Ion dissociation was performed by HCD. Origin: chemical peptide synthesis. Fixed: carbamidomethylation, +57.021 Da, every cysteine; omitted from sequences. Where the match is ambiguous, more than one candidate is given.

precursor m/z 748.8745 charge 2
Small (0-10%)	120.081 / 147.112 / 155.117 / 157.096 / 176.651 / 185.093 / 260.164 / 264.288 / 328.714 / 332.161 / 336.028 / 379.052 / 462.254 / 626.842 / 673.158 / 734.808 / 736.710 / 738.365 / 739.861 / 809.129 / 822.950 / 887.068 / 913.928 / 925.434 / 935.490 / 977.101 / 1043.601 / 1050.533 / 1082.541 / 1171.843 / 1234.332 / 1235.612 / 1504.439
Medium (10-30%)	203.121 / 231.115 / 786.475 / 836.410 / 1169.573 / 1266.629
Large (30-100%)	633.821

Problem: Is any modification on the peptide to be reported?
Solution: No, nothing to report.

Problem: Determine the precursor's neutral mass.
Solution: The m/z less the proton mass (1.00728), all multiplied by 2, is 1495.734 Da.

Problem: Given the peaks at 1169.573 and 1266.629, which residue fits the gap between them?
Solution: The spacing of 97.056 matches proline (P), whose residue mass is 97.053.

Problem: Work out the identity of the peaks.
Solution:
m/z 147.11: y1 +K
m/z 836.41: y7
m/z 935.49: y8 +V
m/z 1082.54: y9 +F
m/z 1169.57: y10 +S
m/z 1266.63: y11 +P
m/z 633.82: y11 2+
m/z 231.12: b2 +VM
m/z 203.12: a2
m/z 739.86: parent-H2O 2+
m/z 157.10: int. PS-CO
m/z 185.09: int. PS
m/z 332.16: int. PSF
m/z 120.08: imm(F)

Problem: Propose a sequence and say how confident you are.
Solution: VMPSFVSSTWEVK, 99%

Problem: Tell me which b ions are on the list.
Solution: b2.

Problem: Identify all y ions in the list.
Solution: y1, y7, y8, y9, y10 and y11.

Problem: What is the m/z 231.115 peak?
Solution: The ion b2 accounts for m/z 231.115: the first 2 residues (VM), charge 1+.

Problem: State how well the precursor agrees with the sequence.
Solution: m/z (calc) = 748.8763; error = -2.4 ppm.